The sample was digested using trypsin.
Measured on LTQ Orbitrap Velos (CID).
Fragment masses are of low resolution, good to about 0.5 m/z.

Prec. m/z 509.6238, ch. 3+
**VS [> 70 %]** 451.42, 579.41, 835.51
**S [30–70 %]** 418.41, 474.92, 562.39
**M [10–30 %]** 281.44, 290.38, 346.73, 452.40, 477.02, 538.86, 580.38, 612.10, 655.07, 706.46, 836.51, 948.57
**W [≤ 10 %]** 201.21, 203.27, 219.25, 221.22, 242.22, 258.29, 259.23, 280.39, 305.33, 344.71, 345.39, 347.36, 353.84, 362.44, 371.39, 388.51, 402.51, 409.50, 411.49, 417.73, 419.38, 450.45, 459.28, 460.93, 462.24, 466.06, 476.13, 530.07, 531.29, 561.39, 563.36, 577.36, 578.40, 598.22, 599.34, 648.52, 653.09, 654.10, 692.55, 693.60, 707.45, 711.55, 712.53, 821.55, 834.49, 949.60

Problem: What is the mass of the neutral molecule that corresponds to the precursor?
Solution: Neutral mass: 1525.850 Da; formula: (m/z − 1.00728) × 3.

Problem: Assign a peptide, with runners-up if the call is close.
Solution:
1. (itraq8)-GQSEEIQK(itraq8) (prob. 0.99)

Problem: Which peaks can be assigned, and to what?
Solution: 290.38: y2++, 346.73: y3++, 353.84: b4++, 362.44: b1+, 411.49: y4++, 418.41: b5++, 451.42: y1+, 452.40: y1+ 13C, 474.92: b6++, 538.86: b7++, 562.39: y2-NH3+, 563.36: y2-NH3+ 13C, 577.36: b3+, 579.41: y2+, 580.38: y2+ 13C, 692.55: y3+, 693.60: y3+ 13C, 706.46: b4+, 707.45: b4+ 13C, 821.55: y4+, 835.51: b5+, 836.51: b5+ 13C, 948.57: b6+, 949.60: b6+ 13C

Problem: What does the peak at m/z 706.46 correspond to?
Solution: That peak, m/z 706.46, is b4+: the first 4 residues (GQSE), charge 1+.

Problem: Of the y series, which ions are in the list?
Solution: y1, y2, y3 and y4.